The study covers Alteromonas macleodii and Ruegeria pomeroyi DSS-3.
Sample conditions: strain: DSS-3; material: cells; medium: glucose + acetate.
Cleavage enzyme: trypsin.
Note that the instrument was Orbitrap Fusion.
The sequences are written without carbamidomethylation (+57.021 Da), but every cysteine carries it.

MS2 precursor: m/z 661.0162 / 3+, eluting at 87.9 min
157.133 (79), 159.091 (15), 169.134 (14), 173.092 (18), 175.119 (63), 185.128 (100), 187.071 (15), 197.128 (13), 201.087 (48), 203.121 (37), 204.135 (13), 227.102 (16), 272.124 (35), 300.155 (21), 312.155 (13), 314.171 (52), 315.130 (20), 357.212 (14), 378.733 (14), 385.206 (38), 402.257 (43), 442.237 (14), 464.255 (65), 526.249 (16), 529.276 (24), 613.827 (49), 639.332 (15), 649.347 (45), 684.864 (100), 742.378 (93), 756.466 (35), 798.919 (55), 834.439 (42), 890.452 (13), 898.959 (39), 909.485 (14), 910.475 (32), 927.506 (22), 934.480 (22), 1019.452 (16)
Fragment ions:
| m/z | ion |
|---|---|
| 185.128 | b2 |
| 684.864 | y13²⁺ |
| 742.378 | y14²⁺ |
| 157.133 | a2 |
| 464.255 | y8²⁺ |
| 175.119 | y1 |
| 798.919 | y15²⁺ |
| 314.171 | b3 |
| 613.827 | y11²⁺ |
| 201.087 | AE internal |
| 649.347 | y12²⁺ |
| 402.257 | y3 |
| 834.439 | y16²⁺ |
| 898.959 | y17²⁺ |
| 385.206 | b4 |
| 272.124 | AEA internal |
| 910.475 | y8-NH3 |
| 934.480 | y18²⁺ |
| 927.506 | y8 |
| 300.155 | AID internal |
| 315.130 | DAAG internal |
| 173.092 | AE-CO internal |
| 526.249 | PELAD internal |
| 227.102 | EP internal |
| 187.071 | DA internal |
| 909.485 | y8-H2O |
| 357.212 | a4 |
| 890.452 | y17-NH3²⁺ |
Putative peptide: LAEAIDAAGIEPELADARR
ID confidence: 99%
Mods: none
Formula: C84H141N25O30
Monoisotopic mass: 1980.0276 Da
Matched intensity: 84%
Bonds covered: 11 of 18
Source protein: RNA methyltransferase, TrmH family, group 3 (SPO1150, Q5LUA5)
Organism: Ruegeria pomeroyi
Measured neutral mass: 1980.027 Da
Residues whose order the peaks leave open: G9-E11, P12-D16, A17-R18